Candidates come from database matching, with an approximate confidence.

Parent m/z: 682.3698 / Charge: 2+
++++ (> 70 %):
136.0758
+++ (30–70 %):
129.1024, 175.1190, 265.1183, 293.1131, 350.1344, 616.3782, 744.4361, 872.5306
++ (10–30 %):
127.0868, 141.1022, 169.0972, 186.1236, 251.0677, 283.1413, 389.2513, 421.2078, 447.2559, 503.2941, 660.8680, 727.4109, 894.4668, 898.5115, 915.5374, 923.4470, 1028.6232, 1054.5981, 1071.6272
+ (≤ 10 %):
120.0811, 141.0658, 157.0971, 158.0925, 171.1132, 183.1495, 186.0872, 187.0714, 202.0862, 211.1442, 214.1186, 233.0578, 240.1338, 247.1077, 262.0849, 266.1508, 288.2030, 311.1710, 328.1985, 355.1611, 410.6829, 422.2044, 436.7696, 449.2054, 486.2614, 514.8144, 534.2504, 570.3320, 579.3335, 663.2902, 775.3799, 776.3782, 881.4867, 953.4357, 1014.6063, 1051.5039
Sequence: YEGVK[Carbamyl]QLNTLR [90%]
Modified residues: carbamylation on K5; Molecular formula: C59H98N18O19; Explained intensity: 64%; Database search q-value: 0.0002; Source protein: Myosin (PTSG_02918, F2U3Q4); Taxon: Salpingoeca rosetta
Identified fragments: 175.1190 -> y1+, 288.2030 -> y2+, 389.2513 -> y3+, 503.2941 -> y4+, 616.3782 -> y5+, 744.4361 -> y6+, 915.5374 -> y7+, 1014.6063 -> y8+, 1071.6272 -> y9+, 293.1131 -> b2+, 350.1344 -> b3+, 449.2054 -> b4+, 158.0925 -> y1-NH3+, 727.4109 -> y6-NH3+, 898.5115 -> y7-NH3+, 1054.5981 -> y9-NH3+, 265.1183 -> a2+, 421.2078 -> a4+, 129.1024 -> internal GV-CO, 157.0971 -> internal GV, 187.0714 -> internal EG, 328.1985 -> internal GVK[Carbamyl], 136.0758 -> imm. Y

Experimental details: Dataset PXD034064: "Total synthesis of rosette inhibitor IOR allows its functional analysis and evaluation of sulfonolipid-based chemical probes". The digest was prepared with trypsin.